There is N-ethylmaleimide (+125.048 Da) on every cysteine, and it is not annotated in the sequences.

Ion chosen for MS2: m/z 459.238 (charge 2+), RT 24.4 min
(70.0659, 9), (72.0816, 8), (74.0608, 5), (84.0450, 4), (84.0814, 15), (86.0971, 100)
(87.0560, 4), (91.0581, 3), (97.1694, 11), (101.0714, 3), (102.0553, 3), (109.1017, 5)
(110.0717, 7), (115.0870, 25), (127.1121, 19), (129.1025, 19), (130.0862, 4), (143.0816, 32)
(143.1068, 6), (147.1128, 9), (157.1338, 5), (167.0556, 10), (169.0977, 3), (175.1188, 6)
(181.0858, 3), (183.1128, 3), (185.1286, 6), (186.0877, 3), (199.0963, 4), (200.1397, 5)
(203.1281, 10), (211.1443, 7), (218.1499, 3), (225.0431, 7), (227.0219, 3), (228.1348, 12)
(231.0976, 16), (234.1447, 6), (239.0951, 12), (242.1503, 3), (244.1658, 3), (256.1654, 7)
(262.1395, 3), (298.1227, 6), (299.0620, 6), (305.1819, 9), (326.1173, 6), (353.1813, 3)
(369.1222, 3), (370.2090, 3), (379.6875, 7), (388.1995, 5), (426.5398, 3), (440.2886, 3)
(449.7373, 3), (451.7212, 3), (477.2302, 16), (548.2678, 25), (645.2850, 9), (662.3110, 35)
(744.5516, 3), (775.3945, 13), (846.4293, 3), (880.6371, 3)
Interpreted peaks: 84.0814: imm. K-NH3, 86.0971: imm. L/I, 87.0560: imm. N, 115.0870: a2, 129.1025: y1-H2O, 130.0862: y1-NH3, 143.0816: b2, 147.1128: y1, 157.1338: internal AL-CO, 185.1286: internal AL, 186.0877: internal NA, 200.1397: internal LN-CO, 228.1348: internal LN, 234.1447: y2, 256.1654: b3, 305.1819: y3, 353.1813: b4-NH3, 370.2090: b4, 379.6875: y8-NH3++, 388.1995: y8++, 477.2302: y5, 548.2678: y6, 645.2850: y7-NH3, 662.3110: y7, 775.3945: y8, 846.4293: y9
Candidate sequences: {"AALNAGDASK": 0.99}
Modified residues: none
Monoisotopic mass: 916.4614 Da
Share of listed intensity explained: 63%
Cleavages seen: 8 of 9
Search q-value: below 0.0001
Protein: Fragile X messenger ribonucleoprotein 1 homolog (Fmr1, Q9NFU0)
Neutral mass: 916.461 Da
Order taken from the database: G6-D7

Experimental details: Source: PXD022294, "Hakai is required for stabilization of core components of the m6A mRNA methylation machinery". The analysed material came from Drosophila melanogaster. Recorded for this sample: strain: S2R+; material: cells; genotype: control knockdown (lacZ dsRNA). The protease here was trypsin. The peptide ions were fragmented by HCD; the mass spectrometer was Q Exactive Plus.